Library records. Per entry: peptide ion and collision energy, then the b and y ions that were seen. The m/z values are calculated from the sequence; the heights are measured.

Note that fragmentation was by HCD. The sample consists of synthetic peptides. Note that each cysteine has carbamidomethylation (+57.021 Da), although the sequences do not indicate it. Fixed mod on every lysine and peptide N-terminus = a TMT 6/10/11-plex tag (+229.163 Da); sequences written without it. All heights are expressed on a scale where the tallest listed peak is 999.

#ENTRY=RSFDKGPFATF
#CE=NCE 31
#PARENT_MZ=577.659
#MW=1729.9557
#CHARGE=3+
 mass/charge       Height   Annotation
--------------------------------------
    166.0863          489           y1
    193.6393           53         b1++
    237.1553           53         b2++
    267.1339          446           y2
    310.6895           32         b3++
    338.1711           21           y3
    368.2030          712         b4++
    386.2713           21           b1
    546.8319          191         b5++
    575.3427          266         b6++
    582.2922           43           y5
    623.8691           32         b7++
    639.3137           43           y6
    697.4033          797         b8++
    732.9218          999         b9++
    735.3987          234           b4
    783.4457          330        b10++
    996.5716          287           y7
   1258.6670           21           y9

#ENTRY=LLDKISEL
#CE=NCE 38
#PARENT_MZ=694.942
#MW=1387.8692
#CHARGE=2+
 mass/charge       Height   Annotation
--------------------------------------
    343.2543          599           b1
    348.1765           20           y3
    456.3383          230           b2
    464.8152          509         b4++
    521.3572          529         b5++
    564.8733          410         b6++
    571.3653          999           b3
    629.3946          749         b7++
    818.5185          579           y5
    928.6232           20           b4
    933.5454          220           y6
   1046.6295          330           y7

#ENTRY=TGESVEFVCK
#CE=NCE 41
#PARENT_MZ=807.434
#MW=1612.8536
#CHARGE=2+
 mass/charge       Height   Annotation
--------------------------------------
    331.2179          300           b1
    376.2757          400           y1
    388.2393          210           b2
    517.2819          639           b3
    536.3064          649           y2
    604.3140          709           b4
    635.3748          270           y3
    703.3824          390           b5
    782.4432          270           y4
    832.4250          999           b6
    911.4858          160           y5
    979.4934          400           b7
   1010.5542           40           y6
   1078.5618          110           b8
   1097.5863           70           y7
   1226.6288           10           y8
   1238.5924           30           b9
   1283.6503           50           y9

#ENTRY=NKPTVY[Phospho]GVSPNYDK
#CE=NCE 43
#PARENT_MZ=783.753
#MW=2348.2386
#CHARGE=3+
 mass/charge       Height   Annotation
--------------------------------------
    344.2131          290           b1
    351.2392          240         b2++
    376.2757          999           y1
    399.7655           30         b3++
    433.2345           40         y5++
    450.2894          350         b4++
    491.3027          320           y2
    499.8236          250         b5++
    621.3384          130         b6++
    649.8491          120         b7++
    654.3660          210           y3
    699.3834           20         b8++
    701.4710          180           b2
    768.4089          140           y4
    848.4472           20        b11++
    865.4617          190           y5
    899.5715           30           b4
    952.4937           80           y6
    998.6399           20           b5
   1051.5621           10           y7
   1108.5836           20           y8

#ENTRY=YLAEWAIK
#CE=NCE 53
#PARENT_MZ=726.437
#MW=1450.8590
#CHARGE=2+
 mass/charge       Height   Annotation
--------------------------------------
    376.2757          310           y1
    393.2336          999           b1
    489.3598          100           y2
    506.3176          470           b2
    560.3969           60           y3
    577.3547          310           b3
    706.3973          230           b4
    746.4763           20           y4
    892.4766           20           b5

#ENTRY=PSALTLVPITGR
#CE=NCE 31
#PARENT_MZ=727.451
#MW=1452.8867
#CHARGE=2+
 mass/charge       Height   Annotation
--------------------------------------
    175.1190          130           y1
    232.1404           30           y2
    333.1881           40           y3
    414.2550          100           b2
    485.2921          240           b3
    543.3250          390           y5
    598.3762          270           b4
    642.3933          160           y6
    699.4238          320           b5
    755.4774          170           y7
    812.5079          509           b6
    856.5251          350           y8
    911.5764          999           b7
    969.6091          320           y9
   1040.6462          170          y10
   1121.7131           70           b9
   1127.6783          190          y11
   1222.7609           20          b10

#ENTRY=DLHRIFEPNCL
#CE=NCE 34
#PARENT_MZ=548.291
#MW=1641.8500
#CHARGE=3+
 mass/charge       Height   Annotation
--------------------------------------
    132.1019          100           y1
    292.1326          150           y2
    345.1971          120           b1
    376.2242          120         b4++
    432.7663           70         b5++
    458.2812           30           b2
    503.2282           20           y4
    506.3005          190         b6++
    570.8218          999         b7++
    595.3401           20           b3
    619.3481          130         b8++
    676.3696          849         b9++
    756.3849           60        b10++
   1140.6364           20           b7

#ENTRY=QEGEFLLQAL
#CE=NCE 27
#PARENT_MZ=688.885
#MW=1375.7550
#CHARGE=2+
 mass/charge       Height   Annotation
--------------------------------------
    132.1019           70           y1
    203.1390           90           y2
    331.1976          110           y3
    444.2816           30           y4
    487.2714           10           b2
    673.3354          160           b4
    820.4039          539           b5
    933.4879          999           b6
   1046.5720          440           b7
   1174.6306          100           b8